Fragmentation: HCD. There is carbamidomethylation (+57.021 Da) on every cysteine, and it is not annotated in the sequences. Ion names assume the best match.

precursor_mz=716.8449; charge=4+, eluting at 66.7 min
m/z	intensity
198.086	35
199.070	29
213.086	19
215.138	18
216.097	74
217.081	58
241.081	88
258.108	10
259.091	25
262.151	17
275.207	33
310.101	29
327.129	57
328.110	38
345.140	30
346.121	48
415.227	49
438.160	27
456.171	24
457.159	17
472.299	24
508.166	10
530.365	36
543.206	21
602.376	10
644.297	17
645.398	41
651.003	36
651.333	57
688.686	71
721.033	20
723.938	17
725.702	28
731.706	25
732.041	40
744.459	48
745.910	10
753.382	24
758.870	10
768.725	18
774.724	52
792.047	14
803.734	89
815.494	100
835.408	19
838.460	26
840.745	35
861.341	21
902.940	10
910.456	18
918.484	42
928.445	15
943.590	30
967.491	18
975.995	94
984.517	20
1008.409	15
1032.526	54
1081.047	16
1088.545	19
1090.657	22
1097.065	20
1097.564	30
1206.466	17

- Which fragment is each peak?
  275.207 -> y2 +KK, 530.365 -> y5 +AAL, 645.398 -> y6 +D, 744.459 -> y7 +V, 815.494 -> y8 +A, 943.590 -> y9 +K, 472.299 -> y9^2+, 1090.657 -> y10 +F, 602.376 -> y11^2+ +L, 723.938 -> y13^2+ +KD, 838.460 -> y15^2+ +ND, 918.484 -> y16^2+ +C, 975.995 -> y17^2+ +D, 651.003 -> y17^3+, 1032.526 -> y18^2+ +I, 688.686 -> y18^3+, 1097.065 -> y19^2+ +E, 731.706 -> y19^3+, 774.724 -> y20^3+ +E, 803.734 -> y21^3+ +S, 241.081 -> b2 +[Gln->pyro-Glu]-QE, 328.110 -> b3 +S, 456.171 -> b4 +Q, 543.206 -> b5 +S, 967.491 -> y17-NH3^2+, 1088.545 -> y19-NH3^2+, 310.101 -> b3-H2O, 438.160 -> b4-H2O, 213.086 -> a2, 198.086 -> internal SQ-H2O, 199.070 -> internal ES-H2O, 216.097 -> internal SQ, 217.081 -> internal ES, 258.108 -> internal DAA, 259.091 -> internal EE, 327.129 -> internal ESQ-H2O, 345.140 -> internal ESQ, 346.121 -> internal SEE, 651.333 -> y17^3+ isotope, 732.041 -> y19^3+ isotope, 1097.564 -> y19^2+ isotope

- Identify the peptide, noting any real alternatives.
  [Gln->pyro-Glu]-QESQSEEIDCNDKDLFKAVDAALKK (prob. 99%)